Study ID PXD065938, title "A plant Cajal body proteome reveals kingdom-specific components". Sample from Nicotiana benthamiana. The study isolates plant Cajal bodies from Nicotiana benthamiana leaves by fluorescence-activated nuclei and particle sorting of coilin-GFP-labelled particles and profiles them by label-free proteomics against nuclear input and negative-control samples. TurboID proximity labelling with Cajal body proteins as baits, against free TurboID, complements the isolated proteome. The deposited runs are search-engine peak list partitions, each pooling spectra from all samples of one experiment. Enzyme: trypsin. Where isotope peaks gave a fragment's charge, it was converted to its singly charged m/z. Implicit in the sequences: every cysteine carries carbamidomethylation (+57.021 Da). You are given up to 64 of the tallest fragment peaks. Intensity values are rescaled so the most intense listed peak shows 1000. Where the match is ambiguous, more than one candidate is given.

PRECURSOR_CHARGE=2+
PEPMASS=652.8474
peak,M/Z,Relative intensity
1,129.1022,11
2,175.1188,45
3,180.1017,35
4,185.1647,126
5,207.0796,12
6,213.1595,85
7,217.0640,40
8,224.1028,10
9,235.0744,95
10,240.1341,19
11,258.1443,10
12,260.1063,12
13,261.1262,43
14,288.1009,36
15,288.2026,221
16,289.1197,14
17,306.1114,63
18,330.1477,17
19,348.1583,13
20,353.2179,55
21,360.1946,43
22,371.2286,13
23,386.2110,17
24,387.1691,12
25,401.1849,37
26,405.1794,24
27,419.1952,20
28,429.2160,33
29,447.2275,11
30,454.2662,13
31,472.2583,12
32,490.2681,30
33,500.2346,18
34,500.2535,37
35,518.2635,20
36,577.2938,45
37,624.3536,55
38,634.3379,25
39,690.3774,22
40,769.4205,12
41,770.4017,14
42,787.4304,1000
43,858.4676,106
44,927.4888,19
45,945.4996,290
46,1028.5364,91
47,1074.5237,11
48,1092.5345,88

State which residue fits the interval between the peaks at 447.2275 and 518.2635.
The spacing comes out at 71.0360. That corresponds to alanine (A), residue mass 71.0371.

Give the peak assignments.
175.1188 = y1; 185.1647 = a2; 207.0796 = M[+15.9949]S-CO internal; 213.1595 = b2; 217.0640 = M[+15.9949]S-H2O internal; 235.0744 = M[+15.9949]S internal; 261.1262 = LM[+15.9949] internal; 288.1009 = M[+15.9949]SA-H2O internal; 288.2026 = y2; 306.1114 = M[+15.9949]SA internal; 330.1477 = LM[+15.9949]S-H2O internal; 348.1583 = LM[+15.9949]S internal; 360.1946 = b3; 419.1952 = LM[+15.9949]SA internal; 429.2160 = b4-H2O; 447.2275 = b4; 454.2662 = b5-CH4SO; 490.2681 = a5; 500.2346 = PLSSD internal; 500.2535 = b5-H2O; 518.2635 = b5; 577.2938 = y5; 690.3774 = y6; 769.4205 = y7-H2O; 770.4017 = y7-NH3; 787.4304 = y7; 858.4676 = y8; 927.4888 = y9-H2O; 945.4996 = y9; 1028.5364 = y10-CH4SO; 1074.5237 = y10-H2O; 1092.5345 = y10

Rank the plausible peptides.
VLM[+15.9949]SAPLSSDLR
Match confidence: 99%
Close rivals: n/a

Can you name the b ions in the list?
b2, b3, b4 and b5.

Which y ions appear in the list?
y1, y2, y5, y6, y7, y8, y9 and y10.

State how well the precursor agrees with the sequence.
With a calculated m/z of 652.8476, the error comes to -0.3 ppm.